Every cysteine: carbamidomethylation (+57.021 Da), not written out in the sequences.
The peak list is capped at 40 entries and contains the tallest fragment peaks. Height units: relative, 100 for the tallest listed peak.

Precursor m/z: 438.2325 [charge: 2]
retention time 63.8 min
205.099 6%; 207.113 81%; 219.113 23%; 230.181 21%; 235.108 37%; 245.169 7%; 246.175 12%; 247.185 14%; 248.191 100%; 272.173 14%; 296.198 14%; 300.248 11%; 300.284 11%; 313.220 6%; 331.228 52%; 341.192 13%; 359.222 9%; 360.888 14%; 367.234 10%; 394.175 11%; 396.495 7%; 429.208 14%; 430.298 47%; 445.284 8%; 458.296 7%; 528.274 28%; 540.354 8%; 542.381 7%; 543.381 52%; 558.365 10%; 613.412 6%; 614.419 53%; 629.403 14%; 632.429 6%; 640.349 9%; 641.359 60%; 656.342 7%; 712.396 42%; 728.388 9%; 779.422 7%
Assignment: no confident match
Measured neutral mass: 874.450 Da

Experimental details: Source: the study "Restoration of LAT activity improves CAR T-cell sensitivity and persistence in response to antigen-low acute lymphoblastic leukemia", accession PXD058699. Organism(s): Homo sapiens. The sample: strain: Jurkat (CD22BBz CAR clone) co-incubated with NALM6; material: cells; time: 15 min co-incubation; extract: phosphopeptides (TiO2 and Fe-NTA enrichment); fraction: high pH fraction 5. Proteolysis was carried out with trypsin. The instrument in this experiment was Q Exactive HF-X; ions were fragmented by HCD.